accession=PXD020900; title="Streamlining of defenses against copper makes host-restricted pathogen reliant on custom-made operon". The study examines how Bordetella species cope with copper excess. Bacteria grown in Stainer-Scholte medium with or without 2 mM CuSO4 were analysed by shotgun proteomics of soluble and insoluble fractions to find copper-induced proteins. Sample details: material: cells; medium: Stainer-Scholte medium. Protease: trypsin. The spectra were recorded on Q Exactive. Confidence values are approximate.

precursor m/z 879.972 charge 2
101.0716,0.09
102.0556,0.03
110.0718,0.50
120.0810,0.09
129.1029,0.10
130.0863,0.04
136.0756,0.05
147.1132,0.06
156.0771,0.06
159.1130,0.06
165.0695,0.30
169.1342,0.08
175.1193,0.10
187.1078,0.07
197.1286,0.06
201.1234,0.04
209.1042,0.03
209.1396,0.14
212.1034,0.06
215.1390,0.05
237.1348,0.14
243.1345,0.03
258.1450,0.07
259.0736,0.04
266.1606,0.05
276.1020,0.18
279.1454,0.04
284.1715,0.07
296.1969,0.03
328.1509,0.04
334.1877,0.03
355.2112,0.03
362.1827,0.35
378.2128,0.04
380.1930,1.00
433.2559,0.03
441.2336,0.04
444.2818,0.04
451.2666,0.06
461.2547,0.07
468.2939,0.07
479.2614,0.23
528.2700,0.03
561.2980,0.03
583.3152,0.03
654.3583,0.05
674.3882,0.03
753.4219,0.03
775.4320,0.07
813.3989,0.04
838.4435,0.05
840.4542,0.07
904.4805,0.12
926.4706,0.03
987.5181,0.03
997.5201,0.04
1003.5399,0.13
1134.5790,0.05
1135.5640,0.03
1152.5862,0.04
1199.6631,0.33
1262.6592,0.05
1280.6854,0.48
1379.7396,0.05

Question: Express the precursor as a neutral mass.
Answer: By the relation M = (m/z − 1.00728) × 2, M is 1757.929 Da.

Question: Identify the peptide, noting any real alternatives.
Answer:
* EIHVPETISVADLAHK (0.99)

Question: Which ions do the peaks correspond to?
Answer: b3 = 380.1930 | H immonium = 110.0718 | y12 = 1280.6854 | b3-H2O = 362.1827 | b4 = 479.2614 | HV internal = 237.1348 | HV-CO internal = 209.1396 | y1-H2O = 129.1029 | VP-CO internal = 169.1342 | y2 = 284.1715 | b4-H2O = 461.2547 | y4 = 468.2939 | SV internal = 187.1078 | SVA internal = 258.1450 | y8 = 840.4542 | VP internal = 197.1286 | SV-CO internal = 159.1130 | y1 = 147.1132 | y4-NH3 = 451.2666 | a2 = 215.1390 | y13 = 1379.7396 | y6 = 654.3583 | y2-H2O = 266.1606 | PETI internal = 441.2336 | PET internal = 328.1509 | y1-NH3 = 130.0863 | IS internal = 201.1234 | y3 = 355.2112 | PETIS internal = 528.2700 | HVP internal = 334.1877 | AH internal = 209.1042 | y5 = 583.3152 | a1 = 102.0556 | y7 = 753.4219 | b2 = 243.1345